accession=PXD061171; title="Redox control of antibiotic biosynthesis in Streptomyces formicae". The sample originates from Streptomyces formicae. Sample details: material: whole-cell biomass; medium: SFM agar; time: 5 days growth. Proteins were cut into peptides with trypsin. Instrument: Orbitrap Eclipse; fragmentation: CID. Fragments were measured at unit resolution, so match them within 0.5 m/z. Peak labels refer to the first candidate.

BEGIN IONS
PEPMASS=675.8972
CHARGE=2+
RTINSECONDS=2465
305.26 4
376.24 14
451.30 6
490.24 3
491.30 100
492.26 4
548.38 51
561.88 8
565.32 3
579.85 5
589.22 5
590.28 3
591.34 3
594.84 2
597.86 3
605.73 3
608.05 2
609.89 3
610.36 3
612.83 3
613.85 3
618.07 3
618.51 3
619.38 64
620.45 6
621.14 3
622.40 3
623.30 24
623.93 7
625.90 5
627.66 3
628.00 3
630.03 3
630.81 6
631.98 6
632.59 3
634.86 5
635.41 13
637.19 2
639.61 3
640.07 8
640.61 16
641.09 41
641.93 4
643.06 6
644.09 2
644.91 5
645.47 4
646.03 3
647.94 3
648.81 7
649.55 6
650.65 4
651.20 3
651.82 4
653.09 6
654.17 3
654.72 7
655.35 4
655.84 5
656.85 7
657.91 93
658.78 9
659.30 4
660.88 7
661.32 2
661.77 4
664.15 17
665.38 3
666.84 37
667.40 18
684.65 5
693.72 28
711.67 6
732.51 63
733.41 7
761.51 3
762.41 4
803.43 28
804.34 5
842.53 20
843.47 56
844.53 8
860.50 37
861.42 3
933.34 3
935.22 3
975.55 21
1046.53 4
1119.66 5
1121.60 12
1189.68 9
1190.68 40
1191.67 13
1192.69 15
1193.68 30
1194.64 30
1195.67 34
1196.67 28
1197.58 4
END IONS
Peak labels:
m/z 451.30: y1 +K[+304.2071]
m/z 548.38: y2 +P
m/z 635.41: y3 +S
m/z 732.51: y4 +P
m/z 860.50: y5 +Q
m/z 975.55: y6 +D
m/z 376.24: b1 +[+304.2071]-A
m/z 491.30: b2 +D
m/z 619.38: b3 +Q
m/z 803.43: b5 +PS
m/z 842.53: y5-H2O
m/z 843.47: y5-NH3
m/z 666.84: parent-H2O(2+)
m/z 492.26: b2+i
m/z 620.45: b3+i
m/z 733.41: y4+i
m/z 804.34: b5+i
m/z 844.53: y5-NH3+i
m/z 861.42: y5+i
Best match: [+304.2071]-ADQPSPK[+304.2071]
Probability: 0.99
Close rivals: none
Modified residues: a TMTpro tag on the N-terminus and a TMTpro tag on K7
Formula: C47[13C]14H101N11[15N]4O18
Theoretical neutral mass: 1349.7800 Da
Error: -0.1 ppm
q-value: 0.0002
Protein match: Putative oxidoreductase (Putative secreted protein) (KY5_7082, A0A291QJV4)
Location: 278-284
Taxon: Streptomyces formicae
Measured neutral mass: 1349.780 Da
Stretches of unproven order: none